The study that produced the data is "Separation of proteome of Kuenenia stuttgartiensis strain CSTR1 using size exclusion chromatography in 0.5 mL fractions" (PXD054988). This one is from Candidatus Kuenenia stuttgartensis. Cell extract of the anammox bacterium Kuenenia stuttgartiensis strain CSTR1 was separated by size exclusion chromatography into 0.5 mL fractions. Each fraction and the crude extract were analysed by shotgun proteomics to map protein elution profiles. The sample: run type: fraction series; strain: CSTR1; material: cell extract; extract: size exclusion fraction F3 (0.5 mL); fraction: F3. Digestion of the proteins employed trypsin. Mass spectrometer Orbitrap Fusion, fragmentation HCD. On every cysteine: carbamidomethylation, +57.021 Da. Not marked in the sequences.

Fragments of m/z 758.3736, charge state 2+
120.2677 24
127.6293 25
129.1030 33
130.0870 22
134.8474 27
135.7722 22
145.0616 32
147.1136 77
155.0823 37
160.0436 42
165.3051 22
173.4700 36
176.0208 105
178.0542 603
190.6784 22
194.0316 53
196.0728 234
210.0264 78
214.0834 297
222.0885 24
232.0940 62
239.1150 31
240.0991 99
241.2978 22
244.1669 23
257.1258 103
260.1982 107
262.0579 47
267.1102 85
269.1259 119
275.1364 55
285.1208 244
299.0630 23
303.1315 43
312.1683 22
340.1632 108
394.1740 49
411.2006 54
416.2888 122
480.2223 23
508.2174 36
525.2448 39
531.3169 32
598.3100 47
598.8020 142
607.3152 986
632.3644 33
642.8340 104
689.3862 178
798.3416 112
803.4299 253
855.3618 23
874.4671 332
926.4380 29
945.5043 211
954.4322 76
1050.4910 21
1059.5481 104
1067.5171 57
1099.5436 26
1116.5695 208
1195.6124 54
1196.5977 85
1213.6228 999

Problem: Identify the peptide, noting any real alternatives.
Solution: GSSAPGNAANGTDGVLK
Confidence in the match: high

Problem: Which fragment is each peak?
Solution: 147.1136: y1 +K | 260.1982: y2 +L | 416.2888: y4 +GV | 531.3169: y5 +D | 632.3644: y6 +T | 689.3862: y7 +G | 803.4299: y8 +N | 874.4671: y9 +A | 945.5043: y10 +A | 1059.5481: y11 +N | 1116.5695: y12 +G | 1213.6228: y13 +P | 607.3152: y13++ | 642.8340: y14++ +A | 145.0616: b2 +GS | 232.0940: b3 +S | 303.1315: b4 +A | 129.1030: y1-H2O | 130.0870: y1-NH3 | 1099.5436: y12-NH3 | 1195.6124: y13-H2O | 1196.5977: y13-NH3 | 598.3100: y13-H2O++ | 598.8020: y13-NH3++ | 214.0834: b3-H2O | 285.1208: b4-H2O | 275.1364: a4 | 155.0823: int PG | 257.1258: int NAA | 269.1259: int PGN | 340.1632: int APGN | 411.2006: int PGNAA | 525.2448: int PGNAAN

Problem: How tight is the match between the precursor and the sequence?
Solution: Compared with the calculated m/z (758.3735), the error amounts to +0.1 ppm.